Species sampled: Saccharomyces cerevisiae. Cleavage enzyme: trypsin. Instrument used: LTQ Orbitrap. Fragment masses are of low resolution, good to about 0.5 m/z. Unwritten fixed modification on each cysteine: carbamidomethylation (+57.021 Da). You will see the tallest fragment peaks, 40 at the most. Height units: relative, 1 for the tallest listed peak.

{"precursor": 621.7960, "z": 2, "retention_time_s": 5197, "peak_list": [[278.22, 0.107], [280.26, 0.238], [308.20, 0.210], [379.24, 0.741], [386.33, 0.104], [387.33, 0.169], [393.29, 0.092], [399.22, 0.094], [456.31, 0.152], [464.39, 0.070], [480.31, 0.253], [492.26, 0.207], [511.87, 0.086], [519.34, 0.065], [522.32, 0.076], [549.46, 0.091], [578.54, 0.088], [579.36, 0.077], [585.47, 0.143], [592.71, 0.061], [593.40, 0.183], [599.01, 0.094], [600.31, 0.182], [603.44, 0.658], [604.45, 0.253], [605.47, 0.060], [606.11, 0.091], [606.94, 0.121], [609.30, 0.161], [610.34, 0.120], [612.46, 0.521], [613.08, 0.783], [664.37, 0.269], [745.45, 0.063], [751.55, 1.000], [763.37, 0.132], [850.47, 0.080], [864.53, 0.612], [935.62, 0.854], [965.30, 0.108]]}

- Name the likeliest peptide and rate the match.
  1. CFALSALSDMK (0.99)

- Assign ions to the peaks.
  y2 +MK (278.22), y3 +D (393.29), y4 +S (480.31), y5 +L (593.40), y6 +A (664.37), y7 +S (751.55), y8 +L (864.53), y9 +A (935.62), b2 +CF (308.20), b3 +A (379.24), b4 +L (492.26), b5 +S (579.36), b7 +AL (763.37), b8 +S (850.47), b7-H2O (745.45), a2 (280.26), a4 (464.39), p-H2O^2 (613.08)

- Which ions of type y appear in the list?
  y2, y3, y4, y5, y6, y7, y8 and y9.

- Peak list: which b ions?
  b2, b3, b4, b5, b7 and b8.

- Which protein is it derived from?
  AP-3 complex subunit beta (APL6, P46682), residues 136 to 146.

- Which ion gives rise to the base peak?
  The ion y7 gives the peak at m/z 751.55; it corresponds to the last 7 residues (SALSDMK), charge 1+.